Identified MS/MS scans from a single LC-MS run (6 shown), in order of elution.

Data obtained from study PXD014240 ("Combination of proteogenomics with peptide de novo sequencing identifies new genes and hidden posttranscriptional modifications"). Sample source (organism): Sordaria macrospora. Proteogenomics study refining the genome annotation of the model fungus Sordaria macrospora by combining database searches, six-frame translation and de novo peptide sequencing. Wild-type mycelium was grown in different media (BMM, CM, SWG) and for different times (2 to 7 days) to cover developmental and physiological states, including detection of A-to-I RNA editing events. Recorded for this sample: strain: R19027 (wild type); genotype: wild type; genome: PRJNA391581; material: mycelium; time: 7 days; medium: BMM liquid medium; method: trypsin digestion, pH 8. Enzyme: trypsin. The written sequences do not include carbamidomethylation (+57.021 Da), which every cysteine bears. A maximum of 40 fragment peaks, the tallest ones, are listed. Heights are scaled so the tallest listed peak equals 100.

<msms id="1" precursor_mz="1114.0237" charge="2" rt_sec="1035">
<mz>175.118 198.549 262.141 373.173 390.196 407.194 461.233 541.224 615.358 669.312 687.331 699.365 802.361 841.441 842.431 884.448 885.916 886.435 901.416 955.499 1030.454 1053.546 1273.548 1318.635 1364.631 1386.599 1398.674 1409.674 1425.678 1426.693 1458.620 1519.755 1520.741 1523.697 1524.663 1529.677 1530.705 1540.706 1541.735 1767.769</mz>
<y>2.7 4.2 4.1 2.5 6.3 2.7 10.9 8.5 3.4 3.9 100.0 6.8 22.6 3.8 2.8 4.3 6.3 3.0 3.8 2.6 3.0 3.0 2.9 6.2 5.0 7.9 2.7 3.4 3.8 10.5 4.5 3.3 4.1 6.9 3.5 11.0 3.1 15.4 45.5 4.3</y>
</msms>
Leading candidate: KLAEEQAANNQEVDPEAQDK, almost certain
Source protein: asparagine synthase (glutamine-hydrolyzing) (SMACR_05583, A0A8S8ZE15)
Ions assigned: y(2) at 262.141 | y(3)-NH3 at 373.173 | y(3) at 390.196 | y(4) at 461.233 | internal-PEAQD at 541.224 | y(6)-H2O at 669.312 | y(6) at 687.331 | b(6) at 699.365 | y(7) at 802.361 | b(8) at 841.441 | y(8) at 901.416 | b(9) at 955.499 | y(9) at 1030.454 | y(12) at 1386.599 | b(13) at 1425.678 | b(14)-NH3 at 1523.697 | b(14) at 1540.706 | y(16)-H2O at 1767.769

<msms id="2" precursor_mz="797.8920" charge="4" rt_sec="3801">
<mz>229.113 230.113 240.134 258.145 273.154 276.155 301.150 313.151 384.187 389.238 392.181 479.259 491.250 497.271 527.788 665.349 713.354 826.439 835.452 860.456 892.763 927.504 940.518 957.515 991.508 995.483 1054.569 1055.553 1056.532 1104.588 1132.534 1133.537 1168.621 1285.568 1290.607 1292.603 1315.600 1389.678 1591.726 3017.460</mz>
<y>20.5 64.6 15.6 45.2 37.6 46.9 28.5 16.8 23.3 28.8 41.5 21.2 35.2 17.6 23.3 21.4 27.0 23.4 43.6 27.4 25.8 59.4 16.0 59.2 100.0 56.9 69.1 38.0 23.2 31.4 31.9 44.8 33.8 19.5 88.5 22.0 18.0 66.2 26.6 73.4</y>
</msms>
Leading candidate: ATGATIVNRVEDLQESDVGTHCGLFEIEK, highly likely
Source protein: T-complex protein 1 subunit gamma (SMACR_02519, A0A8S8ZL63)
Ions assigned: b(3) at 230.113 | y(2)-H2O at 258.145 | a(4) at 273.154 | y(2) at 276.155 | b(4) at 301.150 | b(5)-H2O at 384.187 | y(3) at 389.238 | b(6)-H2O at 497.271 | y(5) at 665.349 | y(7) at 835.452 | y(8) at 995.483 | y(9) at 1132.534 | y(9) 13C at 1133.537 | y(11) at 1290.607 | y(12) at 1389.678 | y(14) at 1591.726
Probable co-eluting peptide: EVYVLPM[+15.9949]DTVLATK/2 at m/z 797.92, with b(3) at 392.181 | b(4) at 491.250 | y(9) at 991.508 | y(10) at 1104.588

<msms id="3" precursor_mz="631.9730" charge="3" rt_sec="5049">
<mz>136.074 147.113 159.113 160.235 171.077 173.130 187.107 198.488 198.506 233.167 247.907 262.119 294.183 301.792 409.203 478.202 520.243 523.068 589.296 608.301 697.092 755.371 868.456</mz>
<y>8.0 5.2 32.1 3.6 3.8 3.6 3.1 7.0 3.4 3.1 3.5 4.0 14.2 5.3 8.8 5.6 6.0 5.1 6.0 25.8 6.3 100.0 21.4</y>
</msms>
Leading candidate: SVQSSEFNFLFAQDFK, highly likely
Source protein: AAR2 protein (SMACR_02118, A0A8S8ZG97)
Ions assigned: y(1) at 147.113 | a(2) at 159.113 | b(2) at 187.107 | internal-FN at 262.119 | y(2) at 294.183 | y(3) at 409.203 | y(4)-NH3 at 520.243 | y(5) at 608.301 | y(6) at 755.371 | y(7) at 868.456

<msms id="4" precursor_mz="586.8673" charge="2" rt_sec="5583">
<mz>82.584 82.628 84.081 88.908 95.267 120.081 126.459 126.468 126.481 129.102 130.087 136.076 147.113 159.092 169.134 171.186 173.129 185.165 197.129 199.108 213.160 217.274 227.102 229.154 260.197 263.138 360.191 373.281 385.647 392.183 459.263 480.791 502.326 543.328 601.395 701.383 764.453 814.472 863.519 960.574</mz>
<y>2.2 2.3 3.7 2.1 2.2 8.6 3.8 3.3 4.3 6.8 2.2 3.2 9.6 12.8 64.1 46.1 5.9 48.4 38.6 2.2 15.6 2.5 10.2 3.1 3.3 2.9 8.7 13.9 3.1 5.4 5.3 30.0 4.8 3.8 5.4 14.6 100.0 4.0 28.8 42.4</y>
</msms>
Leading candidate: LVPVYVELLK, almost certain
Source protein: 5-methyltetrahydropteroyltriglutamate--homocysteine S-methyltransferase (SMACR_05345, A0A8S8ZWH3)
Ions assigned: immonium K-NH3 at 84.081 | y(1)-H2O at 129.102 | y(1)-NH3 at 130.087 | immonium Y at 136.076 | y(1) at 147.113 | internal-VP-CO at 169.134 | a(2) at 185.165 | internal-VP at 197.129 | b(2) at 213.160 | y(2) at 260.197 | internal-VY at 263.138 | internal-PVY at 360.191 | y(3) at 373.281 | internal-YVE at 392.183 | internal-VPVY at 459.263 | y(8)^2 at 480.791 | y(4) at 502.326 | y(5) at 601.395 | internal-PVYVEL at 701.383 | y(6) at 764.453 | y(7) at 863.519 | y(8) at 960.574

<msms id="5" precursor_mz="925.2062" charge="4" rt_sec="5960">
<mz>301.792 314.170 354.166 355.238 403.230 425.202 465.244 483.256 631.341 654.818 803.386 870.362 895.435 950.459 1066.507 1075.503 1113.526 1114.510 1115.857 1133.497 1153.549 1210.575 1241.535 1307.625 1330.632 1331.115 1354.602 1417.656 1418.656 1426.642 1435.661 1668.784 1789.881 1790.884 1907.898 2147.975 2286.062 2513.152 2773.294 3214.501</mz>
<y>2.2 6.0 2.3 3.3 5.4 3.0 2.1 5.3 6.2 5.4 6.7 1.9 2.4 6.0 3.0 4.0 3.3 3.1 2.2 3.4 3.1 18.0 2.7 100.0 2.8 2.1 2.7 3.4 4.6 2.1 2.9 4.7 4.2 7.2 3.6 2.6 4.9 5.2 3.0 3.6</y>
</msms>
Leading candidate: IQLEALEELFNLHNEDPEKQPPYFGDIDLDR, highly likely
Source protein: NmrA-like domain-containing protein (SMACR_04430, A0A8S9A7G9)
Ions assigned: internal-LEA at 314.170 | b(3) at 355.238 | y(3) at 403.230 | internal-PEKQ at 483.256 | y(5) at 631.341 | y(7) at 803.386 | y(15)^2 at 895.435 | y(8) at 950.459 | y(9) at 1113.526 | y(10) at 1210.575 | y(11) at 1307.625 | y(12)-H2O at 1417.656 | y(12)-NH3 at 1418.656 | y(12) at 1435.661 | y(15) at 1789.881 | y(15) 13C at 1790.884 | y(18) at 2147.975 | y(27) at 3214.501

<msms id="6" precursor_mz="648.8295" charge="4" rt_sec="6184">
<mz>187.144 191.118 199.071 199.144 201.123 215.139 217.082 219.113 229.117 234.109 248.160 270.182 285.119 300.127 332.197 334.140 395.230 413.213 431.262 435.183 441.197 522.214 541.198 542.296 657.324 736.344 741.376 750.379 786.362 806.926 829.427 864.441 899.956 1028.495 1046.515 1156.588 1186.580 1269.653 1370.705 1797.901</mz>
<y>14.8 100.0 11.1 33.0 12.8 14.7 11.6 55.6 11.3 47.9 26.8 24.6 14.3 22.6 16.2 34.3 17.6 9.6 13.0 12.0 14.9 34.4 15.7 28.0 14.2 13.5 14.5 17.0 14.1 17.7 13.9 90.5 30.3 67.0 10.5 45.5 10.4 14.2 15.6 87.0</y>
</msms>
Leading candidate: VVAFLASEDGGWVNGQIITISGGSSQ, highly likely
Source protein: Putative tetrahydroxynaphthalene reductase (teh, A7DWM4)
Ions assigned: b(2) at 199.144 | y(2)-NH3 at 217.082 | y(2) at 234.109 | b(3) at 270.182 | internal-AFL at 332.197 | internal-NGQI at 413.213 | internal-VAFL at 431.262 | y(5) at 435.183 | y(6) at 522.214 | y(8) at 736.344 | b(11)-H2O at 1028.495 | b(11) at 1046.515
Probable co-eluting peptide: FADLETLKEIEDFFTK/3 at m/z 649.33, with b(2) at 219.113 | y(2) at 248.160 | b(3) at 334.140 | y(3) at 395.230 | y(4) at 542.296 | y(5) at 657.324 | y(6) at 786.362 | y(9) at 1156.588